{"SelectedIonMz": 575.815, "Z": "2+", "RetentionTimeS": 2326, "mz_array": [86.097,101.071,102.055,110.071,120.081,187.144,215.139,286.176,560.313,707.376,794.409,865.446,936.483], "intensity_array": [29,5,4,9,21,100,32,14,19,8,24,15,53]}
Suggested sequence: TIAASFGGLASR 0.90
Modified residues: none | Molecular formula: C50H83N15O16 | Share of listed intensity explained: 95% | Cleavages seen: 5 of 11 | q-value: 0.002 | Precursor neutral mass: 1149.615 Da | Termini: one end was not made by the enzyme | Residues the ladder does not order: T1-I2, G7-R12
Fragment assignments: 86.097 is L/I immonium, 120.081 is F immonium, 187.144 is a2+, 215.139 is b2+, 286.176 is b3+, 560.313 is y6+, 707.376 is y7+, 794.409 is y8+, 865.446 is y9+, 936.483 is y10+

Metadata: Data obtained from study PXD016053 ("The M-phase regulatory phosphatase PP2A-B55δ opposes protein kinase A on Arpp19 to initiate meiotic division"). Sample species: Xenopus laevis. Digestion was done with trypsin. Instrument of acquisition: Q Exactive Plus.